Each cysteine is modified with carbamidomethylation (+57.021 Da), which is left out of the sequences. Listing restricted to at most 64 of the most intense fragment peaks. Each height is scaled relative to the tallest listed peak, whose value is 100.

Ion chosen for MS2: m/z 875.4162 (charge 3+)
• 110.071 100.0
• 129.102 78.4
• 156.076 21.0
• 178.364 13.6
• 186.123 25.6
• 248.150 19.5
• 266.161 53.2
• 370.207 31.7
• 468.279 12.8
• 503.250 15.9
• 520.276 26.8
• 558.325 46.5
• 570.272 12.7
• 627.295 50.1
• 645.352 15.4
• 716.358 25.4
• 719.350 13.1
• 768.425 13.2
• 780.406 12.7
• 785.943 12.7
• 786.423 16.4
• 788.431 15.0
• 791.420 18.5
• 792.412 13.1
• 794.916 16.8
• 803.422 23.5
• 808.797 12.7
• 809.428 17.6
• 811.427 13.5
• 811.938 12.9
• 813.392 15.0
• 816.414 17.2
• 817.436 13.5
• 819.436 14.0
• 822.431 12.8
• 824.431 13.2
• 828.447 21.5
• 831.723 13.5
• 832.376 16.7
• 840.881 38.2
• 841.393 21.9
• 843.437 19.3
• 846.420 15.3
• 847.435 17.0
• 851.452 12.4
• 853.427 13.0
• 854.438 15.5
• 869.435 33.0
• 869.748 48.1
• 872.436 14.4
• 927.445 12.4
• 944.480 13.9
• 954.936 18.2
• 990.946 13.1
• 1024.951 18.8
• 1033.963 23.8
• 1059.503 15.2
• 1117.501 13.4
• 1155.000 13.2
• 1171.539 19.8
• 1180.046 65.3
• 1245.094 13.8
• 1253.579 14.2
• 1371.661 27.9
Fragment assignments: 558.325 y6, 645.352 y7 +S, 816.414 y9 +GN, 944.480 y10 +Q, 1059.503 y11 +D, 1371.661 y14 +PSQ, 954.936 y19^2+, 1180.046 y24^2+, 266.161 b2 +HK, 716.358 b7, 853.427 b8 +H, 570.272 b11^2+ +GTQ, 1253.579 b12 +N, 627.295 b12^2+, 719.350 b14^2+ +PS, 840.881 b16^2+ +QD, 1033.963 b20^2+, 927.445 y10-NH3, 1171.539 y24-NH3^2+, 248.150 b2-H2O, 832.376 b16-NH3^2+, 1024.951 b20-H2O^2+, 1117.501 b22-NH3^2+, 869.748 precursor-NH3^3+, 186.123 int KG, 370.207 int PSGK, 110.071 immonium H
Call: HKGGQAHHGTQNPSQDQGNSPSGKGL (prob. 0.90)
Formula: C106H166N40O39
Calculated monoisotopic mass: 2623.2236 Da
Matched intensity: 54%
Bond coverage: 11 of 25
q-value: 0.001
Protein match: Semenogelin-2 (SEMG2, Q02383)
Position in protein: 130-155
Species: Homo sapiens
Neutral mass: 2623.227 Da
Cleavage: one end was not made by the enzyme

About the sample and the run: The sample was obtained from Homo sapiens. The peptides come from proteins digested with chymotrypsin. Acquisition instrument: Orbitrap Fusion Lumos.